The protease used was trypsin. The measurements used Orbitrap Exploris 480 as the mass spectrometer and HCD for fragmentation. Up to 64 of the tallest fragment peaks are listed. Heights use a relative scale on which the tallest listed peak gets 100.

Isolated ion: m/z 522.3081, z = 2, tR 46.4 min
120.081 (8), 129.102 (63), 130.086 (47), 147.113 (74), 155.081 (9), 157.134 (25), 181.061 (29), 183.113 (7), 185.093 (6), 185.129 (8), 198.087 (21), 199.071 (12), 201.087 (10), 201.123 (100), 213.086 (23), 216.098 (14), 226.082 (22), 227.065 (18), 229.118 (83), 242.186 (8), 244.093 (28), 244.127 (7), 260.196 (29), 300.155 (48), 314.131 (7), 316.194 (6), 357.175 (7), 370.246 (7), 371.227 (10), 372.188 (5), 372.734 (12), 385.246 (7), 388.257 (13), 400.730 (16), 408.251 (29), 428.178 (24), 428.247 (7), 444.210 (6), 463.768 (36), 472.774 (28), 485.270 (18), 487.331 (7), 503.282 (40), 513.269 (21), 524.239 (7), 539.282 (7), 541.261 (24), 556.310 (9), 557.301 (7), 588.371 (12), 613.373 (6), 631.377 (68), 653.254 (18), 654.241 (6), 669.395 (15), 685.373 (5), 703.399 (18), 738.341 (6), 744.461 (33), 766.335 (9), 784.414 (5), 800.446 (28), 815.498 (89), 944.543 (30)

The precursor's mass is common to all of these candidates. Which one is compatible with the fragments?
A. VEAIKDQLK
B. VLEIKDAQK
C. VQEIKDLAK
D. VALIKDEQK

Option: A; peptide: VEAIKDQLK. Looking at matched b and y ions, we get 15 for A, 3 for B, 4 for C and 3 for D.

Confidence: very high, 99%
Matched peaks: y1 147.11, y2 260.20, y3 388.26, y4 503.28, y5 631.38, y5++ 316.19, y6 744.46, y6++ 372.73, y7 815.50, y7++ 408.25, y8 944.54, y8++ 472.77, b2 229.12, b3 300.16, b7 784.41, y1-H2O 129.10, y1-NH3 130.09, y2-H2O 242.19, y3-H2O 370.25, y3-NH3 371.23, y4-H2O 485.27, y8-H2O++ 463.77, a2 201.12, int. AI-CO 157.13, int. AI 185.13, int. EA 201.09, int. DQ-CO 216.10, int. DQ 244.09, int. DQL 357.18, int. KDQ 372.19, int. AIKD 428.25